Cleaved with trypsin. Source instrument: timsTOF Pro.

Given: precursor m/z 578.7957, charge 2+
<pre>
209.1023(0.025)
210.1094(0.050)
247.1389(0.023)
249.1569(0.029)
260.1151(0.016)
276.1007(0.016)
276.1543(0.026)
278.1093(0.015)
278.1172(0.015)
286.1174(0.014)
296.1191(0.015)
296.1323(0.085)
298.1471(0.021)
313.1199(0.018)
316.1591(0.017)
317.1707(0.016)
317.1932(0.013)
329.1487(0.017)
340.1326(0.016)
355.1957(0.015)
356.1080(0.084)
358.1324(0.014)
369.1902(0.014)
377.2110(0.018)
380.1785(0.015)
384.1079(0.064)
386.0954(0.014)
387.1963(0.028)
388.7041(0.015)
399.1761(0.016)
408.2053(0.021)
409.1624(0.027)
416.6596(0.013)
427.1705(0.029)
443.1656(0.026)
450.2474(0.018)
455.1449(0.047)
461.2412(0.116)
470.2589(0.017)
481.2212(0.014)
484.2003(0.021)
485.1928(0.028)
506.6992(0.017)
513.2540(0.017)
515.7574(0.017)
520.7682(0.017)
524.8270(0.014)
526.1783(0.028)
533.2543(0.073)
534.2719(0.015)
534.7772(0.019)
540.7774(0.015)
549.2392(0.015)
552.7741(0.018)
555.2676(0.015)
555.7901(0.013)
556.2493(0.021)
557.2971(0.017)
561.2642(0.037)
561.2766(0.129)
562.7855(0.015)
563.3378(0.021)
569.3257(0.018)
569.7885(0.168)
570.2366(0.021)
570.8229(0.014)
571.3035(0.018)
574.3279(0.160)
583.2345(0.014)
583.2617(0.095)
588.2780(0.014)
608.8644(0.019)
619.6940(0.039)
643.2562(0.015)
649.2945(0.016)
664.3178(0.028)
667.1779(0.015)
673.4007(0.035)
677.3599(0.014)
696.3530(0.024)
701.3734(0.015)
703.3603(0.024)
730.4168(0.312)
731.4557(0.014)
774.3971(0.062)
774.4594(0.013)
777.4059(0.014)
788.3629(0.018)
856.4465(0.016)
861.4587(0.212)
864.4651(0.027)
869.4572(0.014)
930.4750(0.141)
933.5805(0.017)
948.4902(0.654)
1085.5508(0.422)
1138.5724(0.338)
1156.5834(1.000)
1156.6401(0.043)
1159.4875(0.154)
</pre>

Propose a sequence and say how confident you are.
AHSMGVLGATGR, probability 99%

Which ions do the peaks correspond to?
b2 209.10
SMG internal 276.10
b3 296.13
y3-NH3 316.16
y4-NH3 387.20
a4 399.18
b4-H2O 409.16
b4 427.17
y5 461.24
b5 484.20
y11-H2O^2+ 534.27
y11-H2O^2+ isotope 534.78
a6 555.27
y6-NH3 557.30
p-H2O^2+ 569.79
y6 574.33
b6 583.26
y7 673.40
b7 696.35
y8 730.42
y9 861.46
y10-H2O 930.48
y10 948.49
y11 1085.55
p 1156.58

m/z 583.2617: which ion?
At m/z 583.2617 the ion is b6, which denotes the first 6 residues (AHSMGV), charge 1+.

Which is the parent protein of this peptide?
Serine palmitoyltransferase (spt, A0A0H3C7E9), residues 212 to 223.